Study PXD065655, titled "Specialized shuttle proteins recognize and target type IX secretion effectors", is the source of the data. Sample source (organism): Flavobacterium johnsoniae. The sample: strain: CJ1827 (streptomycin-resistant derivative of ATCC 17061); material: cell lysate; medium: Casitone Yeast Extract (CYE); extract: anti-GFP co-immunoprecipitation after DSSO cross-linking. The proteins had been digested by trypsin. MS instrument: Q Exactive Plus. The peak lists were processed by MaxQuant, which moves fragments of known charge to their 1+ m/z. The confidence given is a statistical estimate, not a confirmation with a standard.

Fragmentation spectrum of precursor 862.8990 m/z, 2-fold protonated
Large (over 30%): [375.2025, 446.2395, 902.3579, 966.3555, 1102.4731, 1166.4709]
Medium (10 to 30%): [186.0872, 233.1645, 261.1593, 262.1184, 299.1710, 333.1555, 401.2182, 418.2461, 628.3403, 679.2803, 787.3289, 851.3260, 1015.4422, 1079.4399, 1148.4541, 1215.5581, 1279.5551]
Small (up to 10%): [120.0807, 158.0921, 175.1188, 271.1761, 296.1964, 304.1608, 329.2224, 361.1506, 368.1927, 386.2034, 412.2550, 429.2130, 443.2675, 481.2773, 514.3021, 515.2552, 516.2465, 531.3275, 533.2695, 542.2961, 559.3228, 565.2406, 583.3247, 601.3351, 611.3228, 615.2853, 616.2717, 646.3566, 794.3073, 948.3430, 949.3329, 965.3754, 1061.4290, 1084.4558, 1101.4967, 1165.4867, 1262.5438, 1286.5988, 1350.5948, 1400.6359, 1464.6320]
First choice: IFNAISLN(deam)GDNM(ox)NER (prob. 0.99)
Mods: deamidation on N8 and oxidation on M12
Elemental formula: C71H113N21O27S
Matched intensity: 90%
Cleavages seen: 12 of 14
Source protein: Conserved repeat domain protein (Fjoh_3952, A5FCV7)
Residues: 3095-3109
Protein's organism: Flavobacterium johnsoniae
Observed mass: 1723.783 Da
Assigned peaks:
ion	m/z
y1	175.1188
y2	304.1608
y4	565.2406
y5	679.2803
y6	794.3073
y7	851.3260
y8	966.3555
y9	1079.4399
y10	1166.4709
y11	1279.5551
y12	1350.5948
y13	1464.6320
b2	261.1593
b3	375.2025
b4	446.2395
b5	559.3228
b6	646.3566
y1-NH3	158.0921
y5-CH4SO	615.2853
y7-CH4SO	787.3289
y8-CH4SO	902.3579
y8-H2O	948.3430
y8-NH3	949.3329
y9-CH4SO	1015.4422
y9-H2O	1061.4290
y10-CH4SO	1102.4731
y10-H2O	1148.4541
y11-CH4SO	1215.5581
y12-CH4SO	1286.5988
y13-CH4SO	1400.6359
b4-NH3	429.2130
b5-NH3	542.2961
b6-H2O	628.3403
a2	233.1645
a4	418.2461
a5	531.3275
int(NA)	186.0872
int(FN)	262.1184
int(NAI)	299.1710
int(FNA)	333.1555
int(NAIS)	386.2034
Imm-F	120.0807